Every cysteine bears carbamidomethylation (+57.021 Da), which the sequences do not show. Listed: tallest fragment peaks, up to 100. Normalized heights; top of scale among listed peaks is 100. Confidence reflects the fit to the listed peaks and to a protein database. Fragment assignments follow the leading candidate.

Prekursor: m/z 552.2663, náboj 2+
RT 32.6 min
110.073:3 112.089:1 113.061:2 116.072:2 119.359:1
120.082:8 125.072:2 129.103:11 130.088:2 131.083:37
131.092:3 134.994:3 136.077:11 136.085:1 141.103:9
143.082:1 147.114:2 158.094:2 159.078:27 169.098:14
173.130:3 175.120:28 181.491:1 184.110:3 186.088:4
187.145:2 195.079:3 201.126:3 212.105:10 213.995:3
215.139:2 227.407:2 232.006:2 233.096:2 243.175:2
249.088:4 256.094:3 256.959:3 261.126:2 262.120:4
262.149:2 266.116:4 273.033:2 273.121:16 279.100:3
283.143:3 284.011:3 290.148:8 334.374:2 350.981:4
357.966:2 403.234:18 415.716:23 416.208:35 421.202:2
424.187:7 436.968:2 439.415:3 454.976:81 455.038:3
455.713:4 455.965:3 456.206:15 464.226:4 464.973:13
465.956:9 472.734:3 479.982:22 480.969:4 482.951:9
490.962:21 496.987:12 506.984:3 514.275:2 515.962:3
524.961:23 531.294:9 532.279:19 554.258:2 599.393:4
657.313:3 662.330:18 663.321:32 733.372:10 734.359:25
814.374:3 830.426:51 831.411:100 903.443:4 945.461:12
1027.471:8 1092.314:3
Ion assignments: imm(R-NH3) 112.089, a2 131.083, PA-CO internal 141.103, y1-NH3 158.094, b2 159.078, PA internal 169.098, y1 175.120, NP-CO internal 184.110, AN internal 186.088, NP internal 212.105, b3-NH3 256.094, b3 273.121, ANP internal 283.143, y2 290.148, y3 403.234, y7 2+ 416.208, b5-NH3 424.187, y8-H2O 2+ 464.226, y4-H2O 514.275, y4 532.279, y5 663.321, y6 734.359, b8 814.374, y7 831.411, y8 945.461
Interpretation: SANPAMQ(+0.98)LDR
Confidence: strong, 85%
Other candidates: SAN(+0.98)PAMQLDR (very weak, 10%)
Mods: deamidation on Q7
Calculated monoisotopic mass: 1102.5077 Da
Mass error: +9.4 ppm
From protein: Peflin (PEF1, Q9UBV8)
Residues: 233-242
Residues whose order the peaks leave open: S1-A2

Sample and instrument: The sample analysed here came from Homo sapiens. Cleaved with trypsin. Ion dissociation was performed by HCD.